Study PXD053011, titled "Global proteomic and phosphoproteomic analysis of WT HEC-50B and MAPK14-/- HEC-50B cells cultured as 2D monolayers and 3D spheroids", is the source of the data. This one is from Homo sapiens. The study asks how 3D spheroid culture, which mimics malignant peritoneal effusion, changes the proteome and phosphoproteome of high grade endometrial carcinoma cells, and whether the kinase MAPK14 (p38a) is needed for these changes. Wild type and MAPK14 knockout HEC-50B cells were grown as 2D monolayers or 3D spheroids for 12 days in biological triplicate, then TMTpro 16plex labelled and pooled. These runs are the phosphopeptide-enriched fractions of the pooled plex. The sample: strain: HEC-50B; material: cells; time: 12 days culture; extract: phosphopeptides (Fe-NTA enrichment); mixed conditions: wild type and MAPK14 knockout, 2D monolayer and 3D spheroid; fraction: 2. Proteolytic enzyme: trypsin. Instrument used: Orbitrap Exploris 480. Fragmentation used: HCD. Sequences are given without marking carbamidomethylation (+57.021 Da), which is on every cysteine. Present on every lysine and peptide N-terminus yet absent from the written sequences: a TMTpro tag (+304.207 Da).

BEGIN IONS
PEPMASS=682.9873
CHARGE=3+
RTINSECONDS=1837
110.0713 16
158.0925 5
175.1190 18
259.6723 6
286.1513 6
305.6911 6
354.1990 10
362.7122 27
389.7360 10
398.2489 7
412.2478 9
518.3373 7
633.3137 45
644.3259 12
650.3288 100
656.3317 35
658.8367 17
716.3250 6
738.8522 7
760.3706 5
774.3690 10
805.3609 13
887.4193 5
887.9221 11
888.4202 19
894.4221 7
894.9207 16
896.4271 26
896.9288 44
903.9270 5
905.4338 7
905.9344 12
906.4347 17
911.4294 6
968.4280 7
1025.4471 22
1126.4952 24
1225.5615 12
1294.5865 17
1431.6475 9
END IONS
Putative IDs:
1. GRHS[Phospho]VTGYGDCAVGAR [very strong, 99%]
Modifications: phosphorylation on S4; Molecular formula: C75[13C]7H133N26[15N]2O29PS; Precursor mass error: -1.3 ppm; Intensity explained: 59%; From protein: LIM domain-containing protein ajuba (AJUBA, Q96IF1); Residues: 260-275; Residues the ladder does not order: G1-R2, H3-S4, G9-D10, C11-A15
Ions assigned: 110.0713 immonium H; 158.0925 y1-NH3; 175.1190 y1; 259.6723 b2^2; 286.1513 y3-NH3; 362.7122 b4-H3PO4^2; 412.2478 b5-H3PO4^2; 518.3373 b2; 633.3137 y6; 650.3288 parent-H3PO4^3; 658.8367 b10-H3PO4^2; 716.3250 y14-H3PO4^2; 738.8522 b11-H3PO4^2; 774.3690 b12-H3PO4^2; 805.3609 y8; 968.4280 y9; 1025.4471 y10; 1126.4952 y11; 1225.5615 y12; 1294.5865 y13-H3PO4; 1431.6475 y14-H3PO4